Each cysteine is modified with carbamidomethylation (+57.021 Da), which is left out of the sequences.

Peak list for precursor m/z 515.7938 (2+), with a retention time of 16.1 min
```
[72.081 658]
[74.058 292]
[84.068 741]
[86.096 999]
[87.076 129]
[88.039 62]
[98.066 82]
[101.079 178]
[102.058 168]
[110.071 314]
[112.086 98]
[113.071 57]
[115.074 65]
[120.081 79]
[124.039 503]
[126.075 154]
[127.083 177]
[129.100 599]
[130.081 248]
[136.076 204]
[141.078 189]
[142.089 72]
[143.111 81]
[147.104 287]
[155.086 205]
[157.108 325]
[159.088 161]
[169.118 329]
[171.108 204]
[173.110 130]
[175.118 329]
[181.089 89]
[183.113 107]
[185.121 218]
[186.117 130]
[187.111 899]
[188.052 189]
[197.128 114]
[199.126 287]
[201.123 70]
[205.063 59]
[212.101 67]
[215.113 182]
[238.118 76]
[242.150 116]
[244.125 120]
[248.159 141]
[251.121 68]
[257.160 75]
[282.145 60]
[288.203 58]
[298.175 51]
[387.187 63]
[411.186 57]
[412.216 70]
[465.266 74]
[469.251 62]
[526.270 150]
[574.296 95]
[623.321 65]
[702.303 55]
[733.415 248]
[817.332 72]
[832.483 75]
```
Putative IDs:
1. SLPM(ox)ALINR - 40%
2. another sequence or form - 60%
Precursor neutral mass: 1029.573 Da
Fragment annotation: y1 (175.118), y6 (733.415), b2 (201.123), b3 (298.175), y1-H2O (157.108), b2-H2O (183.113), Imm-L/I (86.096), Imm-R-NH3 (112.086)

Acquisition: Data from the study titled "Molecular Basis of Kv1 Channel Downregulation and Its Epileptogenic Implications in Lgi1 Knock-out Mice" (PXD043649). organism=Mus musculus. Sample details: extract: anti-Kv1.2 immunoprecipitate (CHAPS-solubilised). Digested with trypsin. Acquired on Q Exactive.